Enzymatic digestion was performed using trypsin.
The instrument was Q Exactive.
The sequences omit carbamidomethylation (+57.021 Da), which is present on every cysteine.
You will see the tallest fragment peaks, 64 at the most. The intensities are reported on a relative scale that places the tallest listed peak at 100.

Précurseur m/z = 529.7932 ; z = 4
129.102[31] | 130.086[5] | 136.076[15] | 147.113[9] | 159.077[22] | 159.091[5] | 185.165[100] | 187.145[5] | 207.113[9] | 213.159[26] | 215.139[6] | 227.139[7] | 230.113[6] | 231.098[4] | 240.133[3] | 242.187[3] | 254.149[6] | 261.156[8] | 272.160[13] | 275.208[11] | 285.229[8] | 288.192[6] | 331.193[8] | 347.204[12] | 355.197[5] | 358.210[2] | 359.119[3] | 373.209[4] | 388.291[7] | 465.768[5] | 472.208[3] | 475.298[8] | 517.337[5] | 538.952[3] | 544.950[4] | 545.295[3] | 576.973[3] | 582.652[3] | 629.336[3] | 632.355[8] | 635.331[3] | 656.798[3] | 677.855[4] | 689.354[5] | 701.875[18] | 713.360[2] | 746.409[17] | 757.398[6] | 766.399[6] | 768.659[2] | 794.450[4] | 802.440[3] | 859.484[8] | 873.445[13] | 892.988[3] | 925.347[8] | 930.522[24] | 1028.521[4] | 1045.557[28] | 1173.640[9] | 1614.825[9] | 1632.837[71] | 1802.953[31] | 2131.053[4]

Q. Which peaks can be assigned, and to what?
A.
  147.113 y1 +K
  275.208 y2 +K
  388.291 y3 +I
  517.337 y4 +E
  632.355 y5 +D
  746.409 y6 +N
  859.484 y7 +L
  930.522 y8 +A
  465.768 y8(2+)
  1045.557 y9 +N[Deamidated]
  1173.640 y10 +K
  701.875 y12(2+) +TQ
  766.399 y13(2+) +E
  1632.837 y14 +T
  544.950 y14(3+)
  582.652 y15(3+) +L
  1802.953 y16 +G
  635.331 y17(3+) +T
  213.159 b2 +VI
  629.336 b12(2+)
  129.102 y1-H2O
  130.086 y1-NH3
  1028.521 y9-NH3
  757.398 y13-H2O(2+)
  1614.825 y14-H2O
  892.988 y16-H2O(2+)
  185.165 a2
  159.077 int. TG
  187.145 int. IT-CO
  215.139 int. IT
  230.113 int. TQ
  231.098 int. TE
  242.187 int. IK
  254.149 int. ITG-H2O
  272.160 int. ITG
  358.210 int. TQK
  359.119 int. NDE
  373.209 int. TGLT

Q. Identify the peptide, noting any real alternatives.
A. VITGLTETQKN[Deamidated]ALNDEIKK, 0.99

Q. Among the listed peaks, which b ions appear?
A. b2 and b12.

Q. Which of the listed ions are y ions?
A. y1, y2, y3, y4, y5, y6, y7, y8, y9, y10, y12, y13, y14, y15, y16 and y17.

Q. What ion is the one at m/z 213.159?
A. m/z 213.159 is assigned as b2, that is, the first 2 residues (VI), charge 1+.

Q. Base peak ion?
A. m/z 185.165 is a2: the first 2 residues (VI), charge 1+, minus CO.